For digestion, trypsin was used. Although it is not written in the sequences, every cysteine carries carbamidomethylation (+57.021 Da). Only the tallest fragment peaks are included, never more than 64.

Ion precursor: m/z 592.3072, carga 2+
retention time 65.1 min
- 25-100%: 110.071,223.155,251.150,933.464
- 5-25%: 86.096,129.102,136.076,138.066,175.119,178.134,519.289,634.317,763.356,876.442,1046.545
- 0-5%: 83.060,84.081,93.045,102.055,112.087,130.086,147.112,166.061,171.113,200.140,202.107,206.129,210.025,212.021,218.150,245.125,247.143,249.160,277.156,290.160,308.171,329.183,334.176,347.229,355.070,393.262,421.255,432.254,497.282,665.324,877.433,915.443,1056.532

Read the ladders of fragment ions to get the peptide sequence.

The uncharged mass of the precursor at m/z 592.3072 (2+) is 1182.600 Da.

The y series goes from the C-terminus, and its starting value is water plus a proton (19.018):
y1 175.119: +156.101 = R
y 432.254: +257.135 = perhaps A + W, or E + K, or R + T (order unknown)
y 519.289: +87.035 = S
y 634.317: +115.028 = D
y 763.356: +129.039 = E
y 876.442: +113.086 = L/I
y 933.464: +57.022 = G
y 1046.545: +113.081 = L/I
Whole peptide (MH+) minus the last y ion: 137.06 = H

The b series is read from the N-terminus and starts from a proton (1.007):
b2 251.150: +250.143 = perhaps H + L/I (order unknown)
b3 308.171: +57.021 = G
b4 421.255: +113.084 = L/I
b6 665.324: +244.069 = perhaps D + E, or M(+15.99) + P (order unknown)

From these steps alone: HLGLEDS<257.135>R. Any L could be I.

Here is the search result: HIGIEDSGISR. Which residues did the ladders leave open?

257.135 = GIS (calculated 257.138)
Its calculated mass is 1182.599 Da, and the precursor gives 1182.600.

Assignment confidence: 99%
Peak annotations: 175.12 -> y1; 432.25 -> y4; 519.29 -> y5; 634.32 -> y6; 763.36 -> y7; 876.44 -> y8; 933.46 -> y9; 1046.55 -> y10; 251.15 -> b2; 308.17 -> b3; 421.26 -> b4; 665.32 -> b6; 245.13 -> y2-NH3; 915.44 -> y9-H2O; 290.16 -> b3-H2O; 223.16 -> a2; 393.26 -> a4; 171.11 -> int. IG; 86.10 -> imm L/I; 102.06 -> imm E; 110.07 -> imm H; 112.09 -> imm R-NH3